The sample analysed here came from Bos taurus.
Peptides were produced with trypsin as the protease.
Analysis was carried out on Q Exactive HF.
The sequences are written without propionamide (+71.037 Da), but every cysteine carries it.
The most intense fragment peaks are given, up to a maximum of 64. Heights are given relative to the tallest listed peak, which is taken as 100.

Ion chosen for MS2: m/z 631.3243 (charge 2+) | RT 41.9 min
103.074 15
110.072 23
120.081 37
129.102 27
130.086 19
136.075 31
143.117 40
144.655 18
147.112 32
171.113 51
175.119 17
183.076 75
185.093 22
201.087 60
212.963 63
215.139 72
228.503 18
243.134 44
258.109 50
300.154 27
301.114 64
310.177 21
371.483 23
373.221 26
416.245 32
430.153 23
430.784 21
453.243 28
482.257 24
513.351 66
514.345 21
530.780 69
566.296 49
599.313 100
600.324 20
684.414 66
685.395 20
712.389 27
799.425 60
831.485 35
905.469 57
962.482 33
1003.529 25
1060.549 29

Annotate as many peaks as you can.
y5 (599.313), y7 (799.425), b2 (171.113), a2 (143.117), y8 (962.482), imm(Y) (136.075), b3 (300.154), y6 (712.389), y3 (373.221), y1 (175.119)

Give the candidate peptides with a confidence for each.
VAEYSLPEPTR
Chance of being right: 0.99